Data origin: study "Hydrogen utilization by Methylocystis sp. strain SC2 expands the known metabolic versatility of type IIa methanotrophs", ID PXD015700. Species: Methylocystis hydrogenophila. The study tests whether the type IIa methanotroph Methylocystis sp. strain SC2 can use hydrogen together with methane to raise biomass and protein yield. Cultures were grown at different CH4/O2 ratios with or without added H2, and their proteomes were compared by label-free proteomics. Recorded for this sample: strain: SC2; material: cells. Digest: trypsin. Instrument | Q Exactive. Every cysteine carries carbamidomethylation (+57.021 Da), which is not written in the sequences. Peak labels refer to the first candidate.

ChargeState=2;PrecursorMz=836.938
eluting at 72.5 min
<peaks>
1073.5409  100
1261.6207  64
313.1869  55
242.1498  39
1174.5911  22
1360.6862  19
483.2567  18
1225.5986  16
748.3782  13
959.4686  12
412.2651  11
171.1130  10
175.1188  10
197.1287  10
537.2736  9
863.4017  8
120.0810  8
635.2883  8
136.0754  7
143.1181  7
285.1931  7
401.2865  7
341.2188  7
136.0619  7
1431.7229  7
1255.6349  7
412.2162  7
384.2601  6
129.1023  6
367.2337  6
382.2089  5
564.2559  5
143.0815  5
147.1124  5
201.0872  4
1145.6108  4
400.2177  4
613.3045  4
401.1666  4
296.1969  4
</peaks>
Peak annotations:
- y1, 175.12
- y5, 564.26
- y6, 635.29
- y7, 748.38
- y8, 863.40
- y10, 1073.54
- y10²⁺, 537.27
- y11, 1174.59
- y12, 1261.62
- y13, 1360.69
- y14, 1431.72
- b2, 143.08
- b3, 242.15
- b4, 313.19
- y9-NH3, 959.47
- a4, 285.19
- int. AV-CO, 143.12
- int. AV, 171.11
- int. AVAV, 341.22
Interpretation: AAVAVSTPIDLAASCAR
Estimated confidence: 99%
Molecular formula: C70H121N21O24S
Intensity explained: 73%
Cleavages seen: 11 of 16
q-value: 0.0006
Precursor neutral mass: 1671.861 Da
Termini: one end was not made by the enzyme
Order taken from the database: P8-I9, A13-A16